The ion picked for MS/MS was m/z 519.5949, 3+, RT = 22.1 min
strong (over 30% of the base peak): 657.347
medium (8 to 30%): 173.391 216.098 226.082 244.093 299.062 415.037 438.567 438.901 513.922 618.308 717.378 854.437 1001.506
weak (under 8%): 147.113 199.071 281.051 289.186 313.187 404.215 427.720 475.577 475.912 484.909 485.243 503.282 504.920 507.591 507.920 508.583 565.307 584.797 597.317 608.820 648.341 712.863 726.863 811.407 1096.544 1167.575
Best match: NEPSKFHVDVDAAK
Certainty: 0.99
Lower-ranked matches: none
Modifications: none
Calculated mass: 1555.7631 Da
Share of listed intensity explained: 71%
Cleavages seen: 11 of 13
Source protein: Small ribosomal subunit protein bS16 (rpsP, A0A0D8FWM9)
Taxon: Ferrimicrobium acidiphilum
Observed mass: 1555.763 Da
Residues the ladder does not order: N1-E2
Explained peaks:
657.347,y12++
216.098,a2+
244.093,b2+
438.901,y12+++ isotope
438.567,y12+++
513.922,prec-NH3+++
618.308,y6+
717.378,y7+
854.437,y8+
226.082,b2-H2O+
1001.506,y9+
608.820,y11++
648.341,y12-H2O++
289.186,y3+
712.863,y13-H2O++
565.307,y10++
147.113,y1+
597.317,internal-PSKFH
503.282,y5+
404.215,y4+
427.720,y8++
313.187,internal-PSK

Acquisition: The sample was obtained from Ferrimicrobium acidiphilum DSM 19497. The proteins were cleaved with trypsin. The mass spectrometer used was Orbitrap Fusion, with HCD as the fragmentation method.